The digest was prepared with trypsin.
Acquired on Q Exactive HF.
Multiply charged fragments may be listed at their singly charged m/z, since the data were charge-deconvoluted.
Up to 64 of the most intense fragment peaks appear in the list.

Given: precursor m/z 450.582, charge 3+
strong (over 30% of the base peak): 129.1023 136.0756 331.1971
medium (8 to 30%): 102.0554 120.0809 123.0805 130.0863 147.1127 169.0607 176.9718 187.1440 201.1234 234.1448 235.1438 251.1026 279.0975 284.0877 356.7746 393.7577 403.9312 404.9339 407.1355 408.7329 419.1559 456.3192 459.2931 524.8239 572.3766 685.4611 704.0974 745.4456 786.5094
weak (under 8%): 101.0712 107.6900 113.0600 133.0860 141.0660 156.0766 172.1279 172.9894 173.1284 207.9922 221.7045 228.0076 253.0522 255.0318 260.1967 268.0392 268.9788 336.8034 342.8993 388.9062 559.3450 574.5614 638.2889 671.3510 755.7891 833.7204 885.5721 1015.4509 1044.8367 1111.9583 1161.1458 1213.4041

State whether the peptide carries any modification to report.
Negative.

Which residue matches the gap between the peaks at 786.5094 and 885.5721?
The gap amounts to 99.0627; the matching residue is valine (V) at residue mass 99.0684.

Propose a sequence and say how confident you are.
EGDYVTIKLPSK (98%)

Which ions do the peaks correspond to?
102.06: a1
129.10: y1-H2O
130.09: y1-NH3
136.08: imm. Y
147.11: y1
169.06: b2-H2O
234.14: y2
284.09: b3-H2O
331.20: y3
393.76: y7(2+)
456.32: internal-TIKL
524.82: y9(2+)
572.38: y5
685.46: y6
786.51: y7
885.57: y8

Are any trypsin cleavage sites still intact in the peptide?
Uncut after K8; total 1.

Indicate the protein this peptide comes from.
Large ribosomal subunit protein uL2 (rplB, P73317), residues 168 to 179.